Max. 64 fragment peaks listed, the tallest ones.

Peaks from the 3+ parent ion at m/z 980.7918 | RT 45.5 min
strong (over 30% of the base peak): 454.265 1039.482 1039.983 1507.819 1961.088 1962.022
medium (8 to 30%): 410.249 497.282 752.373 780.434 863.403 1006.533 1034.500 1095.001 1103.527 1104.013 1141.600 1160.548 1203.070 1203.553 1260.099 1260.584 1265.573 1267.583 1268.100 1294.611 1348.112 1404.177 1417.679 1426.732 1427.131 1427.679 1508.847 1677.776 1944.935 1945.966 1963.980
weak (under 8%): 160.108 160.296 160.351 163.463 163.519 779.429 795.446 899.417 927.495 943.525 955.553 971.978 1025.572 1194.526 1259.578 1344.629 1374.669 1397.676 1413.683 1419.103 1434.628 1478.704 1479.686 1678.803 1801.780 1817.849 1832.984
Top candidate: FVC[+57.0215]NTLQPGC[+57.0215]ANVC[+57.0215]YDVFSPVSHLR
Reliability: very likely, 90%
PTMs: carbamidomethylation on C3, carbamidomethylation on C10 and carbamidomethylation on C14; Formula: C128H194N36O38S3; Monoisotopic mass: 2939.3517 Da; Cleavages seen: 10 of 24; Observed mass: 2939.354 Da
Marked peaks: 795.446 -> y7 | 1479.686 -> y12 | 1039.482 -> y18(2+) | 1103.527 -> y19(2+) | 1267.583 -> y22(2+) | 779.429 -> z7 | 1025.572 -> z9 | 1259.578 -> z22(2+) | 863.403 -> b7 | 752.373 -> c6 | 1034.500 -> c9 | 1194.526 -> c10 | 1265.573 -> c11 | 1478.704 -> c13 | 1801.780 -> c15 | 1095.001 -> y19-NH3(2+) | 410.249 -> z3+H | 497.282 -> z4+H | 780.434 -> z7+H | 1141.600 -> z10+H | 1039.983 -> y18(2+) iso1

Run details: Experimental condition: run type: standard; material: synthetic tryptic peptide pool. Acquisition: EThcD on Orbitrap Fusion ETD. Source: synthetic peptides.